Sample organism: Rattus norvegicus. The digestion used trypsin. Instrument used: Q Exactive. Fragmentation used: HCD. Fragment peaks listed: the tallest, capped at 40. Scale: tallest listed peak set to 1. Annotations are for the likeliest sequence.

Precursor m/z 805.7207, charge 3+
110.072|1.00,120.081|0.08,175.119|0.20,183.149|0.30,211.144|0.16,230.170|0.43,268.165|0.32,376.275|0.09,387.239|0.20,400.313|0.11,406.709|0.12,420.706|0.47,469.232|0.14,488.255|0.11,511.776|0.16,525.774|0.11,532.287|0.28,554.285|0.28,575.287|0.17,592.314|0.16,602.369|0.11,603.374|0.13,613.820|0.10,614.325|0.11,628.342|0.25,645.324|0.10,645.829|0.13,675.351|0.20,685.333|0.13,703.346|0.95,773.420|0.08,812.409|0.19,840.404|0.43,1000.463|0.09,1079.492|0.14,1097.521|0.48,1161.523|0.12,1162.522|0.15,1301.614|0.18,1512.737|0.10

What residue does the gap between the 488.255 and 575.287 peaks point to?
A difference of 87.032 is observed; it matches serine (S), residue mass 87.032.

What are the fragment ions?
175.12	y1
1161.52	y10
488.26	b2
575.29	b3
703.35	b4
840.40	b5
420.71	b5²⁺
469.23	b6²⁺
525.77	b7²⁺
554.29	b8²⁺
628.34	y5-CH4SO
1000.46	y9-CH4SO
1097.52	y10-CH4SO
1301.61	y12-CH4SO
685.33	b4-H2O
675.35	a4
812.41	a5
183.15	int. PL-CO
211.14	int. PL
268.17	int. PLG
110.07	immonium H
120.08	immonium F
230.17	whole tag
1162.52	y10+i

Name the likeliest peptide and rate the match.
(+229.16)-EESQHPLGFPGAEDQM(+15.99)LER (prob. 99%)

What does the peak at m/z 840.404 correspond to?
m/z 840.404 represents b5, namely the first 5 residues (EESQH), charge 1+.